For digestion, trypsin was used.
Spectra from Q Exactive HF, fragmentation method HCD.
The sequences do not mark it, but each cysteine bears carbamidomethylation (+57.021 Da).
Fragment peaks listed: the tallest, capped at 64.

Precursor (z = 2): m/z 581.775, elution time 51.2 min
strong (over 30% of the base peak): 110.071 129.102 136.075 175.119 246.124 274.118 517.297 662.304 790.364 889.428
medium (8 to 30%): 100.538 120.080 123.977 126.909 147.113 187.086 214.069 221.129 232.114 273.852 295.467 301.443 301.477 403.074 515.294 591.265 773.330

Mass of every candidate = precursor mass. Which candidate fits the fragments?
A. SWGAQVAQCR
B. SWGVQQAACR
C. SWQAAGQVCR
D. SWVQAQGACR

Choose D, SWVQAQGACR.

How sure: 99%
Fragment assignments: y1 175.119, y5 591.265, y6 662.304, y7 790.364, y8 889.428, b2 274.118, y7-NH3 773.330, a2 246.124